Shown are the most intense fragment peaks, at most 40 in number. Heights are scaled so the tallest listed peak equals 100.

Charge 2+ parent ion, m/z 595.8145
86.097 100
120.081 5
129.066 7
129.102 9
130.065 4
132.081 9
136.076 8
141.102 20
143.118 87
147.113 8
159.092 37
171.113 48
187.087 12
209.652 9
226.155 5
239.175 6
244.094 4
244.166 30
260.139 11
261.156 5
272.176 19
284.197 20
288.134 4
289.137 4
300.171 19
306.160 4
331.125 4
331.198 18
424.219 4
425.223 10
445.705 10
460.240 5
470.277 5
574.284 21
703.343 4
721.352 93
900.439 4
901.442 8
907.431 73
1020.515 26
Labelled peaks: y1 147.113, y2 244.166, y3 331.198, y4 460.240, y5 574.284, y6 721.352, y7 907.431, y8 1020.515, b2 171.113, b3 284.197, b4 470.277, y1-H2O 129.102, y2-H2O 226.155, y6-H2O 703.343, y7-NH3^2 445.705, a2 143.118, int(NE) 244.094, int(LW-CO) 272.176, int(LW) 300.171, int(NES) 331.125, L/I immonium 86.097, F immonium 120.081, W immonium 159.092
Sequence: GILWFNESPK - high, 99%
Calculated mass: 1189.6132 Da; Error: +1.1 ppm; Share of listed intensity explained: 83%; Backbone bonds with an ion: 8 of 9; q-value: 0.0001; Taxon: Synechocystis sp.

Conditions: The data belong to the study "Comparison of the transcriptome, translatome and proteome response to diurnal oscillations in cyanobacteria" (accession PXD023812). Sample from Synechocystis sp. PCC 6803 substr. GT-I. Sample conditions: strain: PCC 6803 substrain GT-I; material: cells; medium: BG-11; setting: turbidostat photobioreactor, artificial day-night light regime, 7% CO2. Digest: trypsin. The measurements used Q Exactive HF as the mass spectrometer and HCD for fragmentation.